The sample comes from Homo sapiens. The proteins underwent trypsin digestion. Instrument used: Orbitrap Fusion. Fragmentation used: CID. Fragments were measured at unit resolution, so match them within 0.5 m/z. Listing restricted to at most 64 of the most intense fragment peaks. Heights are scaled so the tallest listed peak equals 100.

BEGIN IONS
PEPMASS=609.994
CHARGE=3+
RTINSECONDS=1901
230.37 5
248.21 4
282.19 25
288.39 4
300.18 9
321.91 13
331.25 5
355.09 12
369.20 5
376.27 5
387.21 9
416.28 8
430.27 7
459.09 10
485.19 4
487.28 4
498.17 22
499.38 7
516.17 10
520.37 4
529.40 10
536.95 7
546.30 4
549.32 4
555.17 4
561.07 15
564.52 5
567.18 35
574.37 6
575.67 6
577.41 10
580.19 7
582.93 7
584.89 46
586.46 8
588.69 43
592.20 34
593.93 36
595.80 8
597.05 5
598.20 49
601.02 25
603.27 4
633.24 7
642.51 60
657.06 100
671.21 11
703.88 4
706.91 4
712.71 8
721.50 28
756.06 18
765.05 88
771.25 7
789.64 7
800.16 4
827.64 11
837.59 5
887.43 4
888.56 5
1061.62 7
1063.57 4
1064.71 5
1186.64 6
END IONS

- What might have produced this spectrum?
  [+42.0106]-SK[+42.0106]SESPK[+229.1629]EPEQLR - 0.99

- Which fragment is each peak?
  288.39 = y2; 416.28 = y3; 321.91 = y5++; 657.06 = y9++; 721.50 = y10++; 765.05 = y11++; 567.18 = y12+++; 300.18 = b2; 387.21 = b3; 516.17 = b4; 603.27 = b5; 529.40 = b7++; 1186.64 = b8; 593.93 = b8++; 706.91 = b10++; 827.64 = b12++; 756.06 = y11-H2O++; 282.19 = b2-H2O; 369.20 = b3-H2O; 498.17 = b4-H2O; 584.89 = b8-H2O++; 642.51 = y5 or b9++

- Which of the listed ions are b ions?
  b2, b3, b4, b5, b7, b8, b10 and b12.

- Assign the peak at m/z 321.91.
  The signal at m/z 321.91 corresponds to y5++, namely the last 5 residues (PEQLR), charge 2+.